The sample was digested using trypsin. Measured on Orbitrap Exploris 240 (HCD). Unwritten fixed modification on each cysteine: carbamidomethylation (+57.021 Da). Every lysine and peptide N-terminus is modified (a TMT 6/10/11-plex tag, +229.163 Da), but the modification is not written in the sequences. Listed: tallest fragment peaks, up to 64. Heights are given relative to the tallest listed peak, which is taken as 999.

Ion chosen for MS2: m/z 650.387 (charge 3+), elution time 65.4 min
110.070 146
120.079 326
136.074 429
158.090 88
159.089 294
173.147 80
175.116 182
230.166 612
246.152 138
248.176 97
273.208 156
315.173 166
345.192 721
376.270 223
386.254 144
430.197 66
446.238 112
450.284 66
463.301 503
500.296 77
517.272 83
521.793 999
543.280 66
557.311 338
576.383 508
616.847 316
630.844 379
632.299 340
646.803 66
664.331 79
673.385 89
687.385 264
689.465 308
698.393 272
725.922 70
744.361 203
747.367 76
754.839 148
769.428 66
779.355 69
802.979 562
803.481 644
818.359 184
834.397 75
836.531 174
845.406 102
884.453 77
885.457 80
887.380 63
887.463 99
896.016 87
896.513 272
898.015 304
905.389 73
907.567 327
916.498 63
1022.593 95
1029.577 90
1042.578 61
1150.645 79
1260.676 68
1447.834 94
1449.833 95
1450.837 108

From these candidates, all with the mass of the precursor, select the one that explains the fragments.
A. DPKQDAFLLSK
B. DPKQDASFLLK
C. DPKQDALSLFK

The peptide is DPKQDAFLLSK (A). Looking at matched b and y ions, we get 16 for A, 10 for B and 10 for C.

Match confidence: high
Ion assignments:
120.079  F immonium
230.166  intact tag
345.192  b1
376.270  y1
463.301  y2
521.793  b5^2
557.311  b6^2
576.383  y3
630.844  b7^2
687.385  b8^2
689.465  y4
698.393  PKQD internal
769.428  PKQDA internal
802.979  y10^2
803.481  y10^2 M+1
836.531  y5
907.567  y6
916.498  PKQDAF internal
1022.593  y7
1042.578  b5
1150.645  y8
1260.676  b7